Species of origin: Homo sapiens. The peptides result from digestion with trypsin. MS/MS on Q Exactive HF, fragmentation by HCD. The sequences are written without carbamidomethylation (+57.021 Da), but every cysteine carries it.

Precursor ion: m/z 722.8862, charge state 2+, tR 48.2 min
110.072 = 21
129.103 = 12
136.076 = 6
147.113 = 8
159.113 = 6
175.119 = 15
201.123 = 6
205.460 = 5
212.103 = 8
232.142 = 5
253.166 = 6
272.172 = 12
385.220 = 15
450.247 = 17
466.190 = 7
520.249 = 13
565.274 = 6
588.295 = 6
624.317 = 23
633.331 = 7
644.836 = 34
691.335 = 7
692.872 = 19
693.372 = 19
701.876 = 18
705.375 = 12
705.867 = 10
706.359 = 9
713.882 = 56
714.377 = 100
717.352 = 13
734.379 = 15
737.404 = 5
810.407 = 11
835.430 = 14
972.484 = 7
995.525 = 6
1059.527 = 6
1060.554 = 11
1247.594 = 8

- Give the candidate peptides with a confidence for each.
  LRDLPERDQFR [near certain, 99%]

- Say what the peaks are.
  175.119	y1
450.247	y3
565.274	y4
1060.554	y8
588.295	y9^2
385.220	b3
995.525	b8
253.166	b2-17
713.882	precursor-18^2
714.377	precursor-17^2